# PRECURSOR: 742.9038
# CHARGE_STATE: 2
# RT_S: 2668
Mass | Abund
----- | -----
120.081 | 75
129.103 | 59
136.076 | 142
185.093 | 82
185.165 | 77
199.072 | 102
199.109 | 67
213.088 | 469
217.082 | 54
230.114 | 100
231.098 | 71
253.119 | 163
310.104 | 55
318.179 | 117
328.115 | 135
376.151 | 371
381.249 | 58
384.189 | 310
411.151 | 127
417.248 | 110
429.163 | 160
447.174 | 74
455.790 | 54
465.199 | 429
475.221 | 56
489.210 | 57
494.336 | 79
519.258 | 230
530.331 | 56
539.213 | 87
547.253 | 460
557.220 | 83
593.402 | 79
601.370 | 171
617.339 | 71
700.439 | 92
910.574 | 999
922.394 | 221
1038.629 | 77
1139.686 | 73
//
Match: ESETQPLVALVGNK (confidence 99%)
Precursor error: +3.2 ppm
Bond coverage: 9 of 13
Protein's organism: Homo sapiens
Residues the ladder does not order: E1-S2, P6-L7, G12-K14
Peak identities: 129.103 is y1-H2O, 199.072 is b2-H2O, 217.082 is b2, 318.179 is y3, 328.115 is b3-H2O, 381.249 is internal-PLVA, 417.248 is y4, 429.163 is b4-H2O, 447.174 is b4, 455.790 is y9²⁺, 494.336 is internal-PLVAL, 530.331 is y5, 557.220 is b5-H2O, 593.402 is internal-PLVALV, 601.370 is y6, 700.439 is y7, 910.574 is y9, 1038.629 is y10, 1139.686 is y11

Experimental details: The specimen is from Homo sapiens. Fragmented by HCD.